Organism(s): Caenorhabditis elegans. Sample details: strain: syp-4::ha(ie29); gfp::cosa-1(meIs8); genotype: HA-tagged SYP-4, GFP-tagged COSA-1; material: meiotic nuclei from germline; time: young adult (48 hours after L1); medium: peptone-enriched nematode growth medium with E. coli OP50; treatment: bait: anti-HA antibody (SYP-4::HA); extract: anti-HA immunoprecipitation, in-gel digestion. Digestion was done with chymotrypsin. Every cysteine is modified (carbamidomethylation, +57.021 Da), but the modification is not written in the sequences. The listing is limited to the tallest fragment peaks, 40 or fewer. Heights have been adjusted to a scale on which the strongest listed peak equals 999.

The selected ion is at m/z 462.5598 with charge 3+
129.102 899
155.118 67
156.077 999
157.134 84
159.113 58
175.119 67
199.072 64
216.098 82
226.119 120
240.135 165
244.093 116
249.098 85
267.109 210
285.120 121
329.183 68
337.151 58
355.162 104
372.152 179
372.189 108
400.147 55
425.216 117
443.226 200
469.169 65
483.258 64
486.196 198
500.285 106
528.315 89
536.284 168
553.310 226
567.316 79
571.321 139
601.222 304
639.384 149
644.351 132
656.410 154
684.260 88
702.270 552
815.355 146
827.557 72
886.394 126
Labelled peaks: 156.077 is y1 | 216.098 is int. NE-CO | 226.119 is b2-NH3 | 244.093 is int. NE | 267.109 is y2-H2O | 285.120 is y2 | 329.183 is int. EKA | 355.162 is b3-NH3 | 372.152 is y3 | 372.189 is b3 | 443.226 is int. NEKA | 469.169 is y4-NH3 | 483.258 is b4-NH3 | 486.196 is y4 | 500.285 is b4 | 553.310 is b5-H2O | 571.321 is b5 | 601.222 is y5 | 684.260 is y6-H2O | 702.270 is y6 | 815.355 is y7 | 886.394 is y8
Hits: {"KNEKAITDNSEH": "99%"}
PTMs: none; Formula: C56H92N18O23; Backbone bonds with an ion: 9 of 11; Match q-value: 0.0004; From protein: Small ribosomal subunit protein uS10 (rps-20, Q8WQA8); Precursor neutral mass: 1384.658 Da; Specificity: one end was not made by the enzyme